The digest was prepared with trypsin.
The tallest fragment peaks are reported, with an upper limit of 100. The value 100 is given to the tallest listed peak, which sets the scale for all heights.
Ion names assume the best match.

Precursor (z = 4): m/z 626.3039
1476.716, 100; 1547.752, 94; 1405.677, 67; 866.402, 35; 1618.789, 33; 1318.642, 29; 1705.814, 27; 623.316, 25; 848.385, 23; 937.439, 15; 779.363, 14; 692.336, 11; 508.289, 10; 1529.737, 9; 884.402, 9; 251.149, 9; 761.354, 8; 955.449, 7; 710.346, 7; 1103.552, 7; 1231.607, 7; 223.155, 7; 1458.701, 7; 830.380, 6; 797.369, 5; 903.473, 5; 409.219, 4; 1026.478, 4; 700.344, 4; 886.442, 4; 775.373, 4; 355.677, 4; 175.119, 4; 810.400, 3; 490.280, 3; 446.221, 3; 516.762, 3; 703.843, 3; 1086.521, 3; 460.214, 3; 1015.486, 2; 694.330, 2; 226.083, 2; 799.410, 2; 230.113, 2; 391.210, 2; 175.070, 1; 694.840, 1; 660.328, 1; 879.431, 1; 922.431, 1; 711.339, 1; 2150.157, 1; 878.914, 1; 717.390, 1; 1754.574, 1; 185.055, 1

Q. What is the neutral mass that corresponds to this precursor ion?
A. Neutral mass: 2501.186 Da; formula: (m/z − 1.00728) × 4.

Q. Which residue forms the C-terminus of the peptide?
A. Arginine, symbol R.

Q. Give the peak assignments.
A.
m/z 175.119: y1 +R
m/z 903.473: y8
m/z 516.762: y9^2+ +E
m/z 1103.552: y10 +A
m/z 1231.607: y11 +Q
m/z 1318.642: y12 +S
m/z 1405.677: y13 +S
m/z 1476.716: y14 +A
m/z 1547.752: y15 +A
m/z 1618.789: y16 +A
m/z 1705.814: y17 +S
m/z 251.149: b2 +HI
m/z 409.219: b4 +GT
m/z 508.289: b5 +V
m/z 623.316: b6 +D
m/z 710.346: b7 +S
m/z 355.677: b7^2+
m/z 797.369: b8 +S
m/z 884.402: b9 +S
m/z 955.449: b10 +A
m/z 1026.478: b11 +A
m/z 700.344: y6-NH3
m/z 799.410: y7-NH3
m/z 886.442: y8-NH3
m/z 1015.486: y9-NH3
m/z 1086.521: y10-NH3
m/z 694.330: y13-H2O^2+
m/z 1458.701: y14-H2O
m/z 1529.737: y15-H2O
m/z 391.210: b4-H2O
m/z 490.280: b5-H2O
m/z 692.336: b7-H2O
m/z 779.363: b8-H2O
m/z 866.402: b9-H2O
m/z 937.439: b10-H2O
m/z 223.155: a2
m/z 175.070: int(SS)
m/z 230.113: int(SAA)

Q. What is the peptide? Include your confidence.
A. {"HIGTVDSSSAAASSQAESVSNQGRR": "high, 99%"}